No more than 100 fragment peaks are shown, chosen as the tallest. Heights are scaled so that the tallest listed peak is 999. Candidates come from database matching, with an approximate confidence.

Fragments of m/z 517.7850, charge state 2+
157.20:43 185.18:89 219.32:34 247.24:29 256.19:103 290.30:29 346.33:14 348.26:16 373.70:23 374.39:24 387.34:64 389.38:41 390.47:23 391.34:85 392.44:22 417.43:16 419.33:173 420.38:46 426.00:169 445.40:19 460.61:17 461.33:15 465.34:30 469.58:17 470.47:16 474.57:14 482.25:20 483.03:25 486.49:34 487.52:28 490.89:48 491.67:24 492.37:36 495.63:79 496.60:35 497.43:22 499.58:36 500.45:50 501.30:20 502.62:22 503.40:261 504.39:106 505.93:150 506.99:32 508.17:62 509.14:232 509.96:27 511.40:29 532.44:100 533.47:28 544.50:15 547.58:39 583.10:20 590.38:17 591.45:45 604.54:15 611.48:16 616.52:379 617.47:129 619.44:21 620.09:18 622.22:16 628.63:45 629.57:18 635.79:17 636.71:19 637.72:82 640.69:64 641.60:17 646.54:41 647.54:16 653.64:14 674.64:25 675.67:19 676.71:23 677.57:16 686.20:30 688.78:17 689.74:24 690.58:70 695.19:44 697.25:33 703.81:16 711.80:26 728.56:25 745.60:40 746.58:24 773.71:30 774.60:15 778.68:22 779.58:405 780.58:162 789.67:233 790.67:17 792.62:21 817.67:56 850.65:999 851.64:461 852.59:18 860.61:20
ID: AIAYINVDR, 99%
PTMs: none
Mass error: -0.2 ppm
Explained intensity: 62%
Backbone bonds with an ion: 6 of 8
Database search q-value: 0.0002
Precursor neutral mass: 1033.555 Da
Matched peaks: b2 (185.18) | b3 (256.19) | y2 (290.30) | y3 (389.38) | a4 (391.34) | b4 (419.33) | b4 isotope (420.38) | y7(2+) (426.00) | y4 (503.40) | y4 isotope (504.39) | precursor-H2O(2+) (509.14) | b5 (532.44) | b5 isotope (533.47) | y5 (616.52) | y5 isotope (617.47) | b6 (646.54) | b6 isotope (647.54) | b7-NH3 (728.56) | b7 (745.60) | b7 isotope (746.58) | y6 (779.58) | y6 isotope (780.58) | y7 (850.65) | y7 isotope (851.64)

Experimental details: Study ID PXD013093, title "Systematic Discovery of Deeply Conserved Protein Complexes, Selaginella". Sample source (organism): Selaginella moellendorffii. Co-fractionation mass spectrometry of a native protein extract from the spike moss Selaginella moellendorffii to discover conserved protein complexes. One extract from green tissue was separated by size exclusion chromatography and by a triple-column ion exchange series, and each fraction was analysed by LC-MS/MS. The sample: run type: fraction series; material: green tissue; extract: native protein extract, size exclusion chromatography; fraction: SEC fraction 23. The peptides come from proteins digested with trypsin. Measurements were performed with Orbitrap Fusion Lumos as the instrument. Expect fragment mass errors of up to 0.5 m/z.